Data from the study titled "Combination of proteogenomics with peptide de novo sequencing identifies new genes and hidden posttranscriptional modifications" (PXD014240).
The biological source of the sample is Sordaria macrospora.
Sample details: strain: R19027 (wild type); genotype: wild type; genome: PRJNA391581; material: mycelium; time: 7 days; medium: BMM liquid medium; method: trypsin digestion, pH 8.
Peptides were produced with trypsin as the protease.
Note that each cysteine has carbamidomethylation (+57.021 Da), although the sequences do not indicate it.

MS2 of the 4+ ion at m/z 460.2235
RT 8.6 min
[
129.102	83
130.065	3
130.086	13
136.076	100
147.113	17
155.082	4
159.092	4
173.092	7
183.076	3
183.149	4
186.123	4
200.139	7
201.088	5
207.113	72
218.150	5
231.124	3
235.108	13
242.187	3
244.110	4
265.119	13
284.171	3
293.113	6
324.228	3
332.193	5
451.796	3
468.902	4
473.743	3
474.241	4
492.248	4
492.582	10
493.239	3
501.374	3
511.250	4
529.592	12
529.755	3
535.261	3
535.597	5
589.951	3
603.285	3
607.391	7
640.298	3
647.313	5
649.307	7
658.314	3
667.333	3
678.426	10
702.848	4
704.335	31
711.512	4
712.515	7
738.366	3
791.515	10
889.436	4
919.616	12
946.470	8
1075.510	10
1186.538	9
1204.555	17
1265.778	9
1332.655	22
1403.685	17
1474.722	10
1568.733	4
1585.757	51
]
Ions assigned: 129.102 [y1-H2O]; 130.086 [y1-NH3]; 136.076 [Imm-Y]; 147.113 [y1]; 159.092 [Imm-W]; 173.092 [int(EA-CO)]; 183.076 [int(EA-H2O)]; 186.123 [int(GK)]; 200.139 [y2-H2O]; 201.088 [int(EA)]; 207.113 [a2]; 218.150 [y2]; 231.124 [y4++]; 235.108 [b2]; 244.110 [int(GW)]; 265.119 [int(YE-CO)]; 293.113 [int(YE)]; 332.193 [y3]; 473.743 [y9++]; 492.248 [y14+++]; 529.755 [y10-NH3++]; 535.261 [y15+++]; 535.597 [y15+++ isotope]; 647.313 [y5]; 658.314 [y12-NH3++]; 704.335 [y6]; 946.470 [y9]; 1075.510 [y10]; 1186.538 [y11-H2O]; 1204.555 [y11]; 1332.655 [y12]; 1403.685 [y13]; 1474.722 [y14]; 1585.757 [y15-H2O]
Best match: AYEAAKEEGGKGWENAK (confidence 0.99)
Error: +0.4 ppm; Intensity explained: 79%; Backbone bonds with an ion: 13 of 16; Observed mass: 1836.865 Da; Order not fixed by the main ion series: A1-Y2, G9-K11